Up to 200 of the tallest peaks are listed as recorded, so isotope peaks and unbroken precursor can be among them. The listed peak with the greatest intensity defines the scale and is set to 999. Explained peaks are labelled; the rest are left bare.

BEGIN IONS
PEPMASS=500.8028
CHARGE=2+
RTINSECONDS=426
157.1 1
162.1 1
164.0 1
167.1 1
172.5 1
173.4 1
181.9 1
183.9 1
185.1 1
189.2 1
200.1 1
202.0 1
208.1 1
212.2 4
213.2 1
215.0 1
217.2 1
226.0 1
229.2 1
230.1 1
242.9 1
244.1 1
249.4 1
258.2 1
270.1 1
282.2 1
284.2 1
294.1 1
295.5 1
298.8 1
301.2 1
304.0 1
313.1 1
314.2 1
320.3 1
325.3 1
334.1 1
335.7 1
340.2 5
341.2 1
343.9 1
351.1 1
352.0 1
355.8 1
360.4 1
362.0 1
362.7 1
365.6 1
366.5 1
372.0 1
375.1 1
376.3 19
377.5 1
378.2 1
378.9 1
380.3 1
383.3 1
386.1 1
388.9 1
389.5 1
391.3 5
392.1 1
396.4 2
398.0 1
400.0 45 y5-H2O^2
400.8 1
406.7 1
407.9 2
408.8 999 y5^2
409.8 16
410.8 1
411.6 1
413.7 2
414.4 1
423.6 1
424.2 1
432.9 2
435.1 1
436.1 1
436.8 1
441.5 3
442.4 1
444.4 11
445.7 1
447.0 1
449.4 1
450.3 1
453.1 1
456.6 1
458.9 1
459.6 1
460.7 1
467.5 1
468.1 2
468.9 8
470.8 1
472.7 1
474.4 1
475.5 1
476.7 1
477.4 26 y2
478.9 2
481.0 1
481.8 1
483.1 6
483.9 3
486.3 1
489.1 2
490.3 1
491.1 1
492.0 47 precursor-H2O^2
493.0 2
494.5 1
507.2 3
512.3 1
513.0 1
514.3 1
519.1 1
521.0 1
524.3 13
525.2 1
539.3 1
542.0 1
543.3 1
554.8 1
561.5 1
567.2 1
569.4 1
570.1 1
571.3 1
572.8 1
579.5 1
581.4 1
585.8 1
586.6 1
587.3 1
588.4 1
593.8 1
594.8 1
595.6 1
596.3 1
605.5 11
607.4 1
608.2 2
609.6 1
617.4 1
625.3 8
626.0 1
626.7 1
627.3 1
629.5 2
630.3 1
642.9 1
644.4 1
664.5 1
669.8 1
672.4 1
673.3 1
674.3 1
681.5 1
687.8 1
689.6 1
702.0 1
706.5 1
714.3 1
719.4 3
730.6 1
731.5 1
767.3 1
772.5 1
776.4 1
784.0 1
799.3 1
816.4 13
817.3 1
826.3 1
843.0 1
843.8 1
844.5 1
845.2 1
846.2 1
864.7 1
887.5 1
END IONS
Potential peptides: {"LAPNQTK[+229.1629]": "firm"}
Modified residues: a TMT 6/10/11-plex tag on K7; Elemental formula: C41[13C]4H78N11[15N]O13; Mass error: -0.5 ppm; Matched intensity: 84%; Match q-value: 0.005

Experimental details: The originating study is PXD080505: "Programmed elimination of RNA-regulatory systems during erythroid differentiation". The study's record names Homo sapiens and Mus musculus. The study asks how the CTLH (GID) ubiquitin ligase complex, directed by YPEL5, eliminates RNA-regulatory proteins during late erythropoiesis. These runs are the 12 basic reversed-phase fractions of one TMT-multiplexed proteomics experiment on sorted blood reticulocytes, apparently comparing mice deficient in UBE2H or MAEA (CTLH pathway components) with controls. The sample: material: sorted blood reticulocytes; method: TMT multiplexed, SPS-MS3 with FAIMS; fraction: BPRP fraction 09. Proteins were proteolysed with trypsin. Fragmentation was done with CID. Expect fragment mass errors of up to 0.5 m/z.